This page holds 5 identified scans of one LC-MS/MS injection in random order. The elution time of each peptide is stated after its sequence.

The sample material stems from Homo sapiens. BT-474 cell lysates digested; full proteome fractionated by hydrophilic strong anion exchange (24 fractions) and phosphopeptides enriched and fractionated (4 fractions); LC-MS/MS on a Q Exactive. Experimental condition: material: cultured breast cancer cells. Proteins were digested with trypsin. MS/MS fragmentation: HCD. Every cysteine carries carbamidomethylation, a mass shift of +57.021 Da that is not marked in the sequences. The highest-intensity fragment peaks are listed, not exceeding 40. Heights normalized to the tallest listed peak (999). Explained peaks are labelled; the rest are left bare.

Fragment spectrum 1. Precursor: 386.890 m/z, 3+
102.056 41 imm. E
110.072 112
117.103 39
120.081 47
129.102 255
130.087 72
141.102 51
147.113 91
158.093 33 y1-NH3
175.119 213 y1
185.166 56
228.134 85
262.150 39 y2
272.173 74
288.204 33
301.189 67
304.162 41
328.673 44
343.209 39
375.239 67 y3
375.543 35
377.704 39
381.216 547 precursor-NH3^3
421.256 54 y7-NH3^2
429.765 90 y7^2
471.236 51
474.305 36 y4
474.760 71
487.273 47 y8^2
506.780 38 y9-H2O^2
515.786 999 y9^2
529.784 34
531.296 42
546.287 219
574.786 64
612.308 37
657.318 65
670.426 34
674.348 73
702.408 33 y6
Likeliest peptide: KGDRVEVLSR [99%]
Eluted at 28.3 min

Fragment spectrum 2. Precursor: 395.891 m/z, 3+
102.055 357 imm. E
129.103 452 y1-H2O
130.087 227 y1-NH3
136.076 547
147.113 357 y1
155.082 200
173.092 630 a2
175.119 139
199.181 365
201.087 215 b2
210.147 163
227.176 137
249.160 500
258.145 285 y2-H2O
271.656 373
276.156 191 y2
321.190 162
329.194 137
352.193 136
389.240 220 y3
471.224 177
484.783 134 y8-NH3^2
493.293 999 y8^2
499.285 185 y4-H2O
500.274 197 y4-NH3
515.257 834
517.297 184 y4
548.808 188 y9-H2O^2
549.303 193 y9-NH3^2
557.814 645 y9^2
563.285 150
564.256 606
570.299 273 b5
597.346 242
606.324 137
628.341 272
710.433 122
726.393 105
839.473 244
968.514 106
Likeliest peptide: AENRVVQIEK [99%]
Eluted at 31.2 min

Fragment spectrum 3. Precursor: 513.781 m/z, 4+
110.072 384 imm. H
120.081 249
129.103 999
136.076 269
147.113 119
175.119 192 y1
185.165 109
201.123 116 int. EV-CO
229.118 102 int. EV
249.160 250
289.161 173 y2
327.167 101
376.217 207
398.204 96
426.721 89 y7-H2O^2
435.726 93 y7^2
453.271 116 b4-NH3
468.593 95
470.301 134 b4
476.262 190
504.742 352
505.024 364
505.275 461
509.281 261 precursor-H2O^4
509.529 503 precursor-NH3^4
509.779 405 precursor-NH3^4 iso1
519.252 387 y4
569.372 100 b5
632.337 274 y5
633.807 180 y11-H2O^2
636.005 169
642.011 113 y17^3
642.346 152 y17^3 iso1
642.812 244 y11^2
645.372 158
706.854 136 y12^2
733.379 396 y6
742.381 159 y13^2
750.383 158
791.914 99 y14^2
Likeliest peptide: KEVIVAKDEVAHTLTENR [99%]
Eluted at 48.4 min

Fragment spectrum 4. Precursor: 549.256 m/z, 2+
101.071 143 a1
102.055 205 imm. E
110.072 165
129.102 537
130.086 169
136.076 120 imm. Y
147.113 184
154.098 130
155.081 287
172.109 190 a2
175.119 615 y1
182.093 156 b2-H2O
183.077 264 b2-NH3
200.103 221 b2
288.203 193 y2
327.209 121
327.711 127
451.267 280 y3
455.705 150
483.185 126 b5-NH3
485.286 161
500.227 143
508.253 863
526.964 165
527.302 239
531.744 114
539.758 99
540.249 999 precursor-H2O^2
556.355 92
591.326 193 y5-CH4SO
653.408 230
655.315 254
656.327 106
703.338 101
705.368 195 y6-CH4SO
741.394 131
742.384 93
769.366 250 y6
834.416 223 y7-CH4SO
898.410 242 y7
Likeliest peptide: QAENGM[Oxidation]YIR [99%]
Eluted at 28.9 min

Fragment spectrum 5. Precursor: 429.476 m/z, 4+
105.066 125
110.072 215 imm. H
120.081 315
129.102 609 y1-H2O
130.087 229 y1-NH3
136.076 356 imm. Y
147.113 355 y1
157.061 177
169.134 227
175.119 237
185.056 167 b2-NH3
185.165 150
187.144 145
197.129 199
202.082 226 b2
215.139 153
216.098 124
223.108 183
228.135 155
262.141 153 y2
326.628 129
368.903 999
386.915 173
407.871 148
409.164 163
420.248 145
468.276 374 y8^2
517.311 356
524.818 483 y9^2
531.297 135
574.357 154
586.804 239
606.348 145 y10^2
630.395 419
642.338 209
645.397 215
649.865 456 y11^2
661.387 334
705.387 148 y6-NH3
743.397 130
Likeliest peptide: SNSQSYIGRPIHLDK [99%]
Eluted at 47.5 min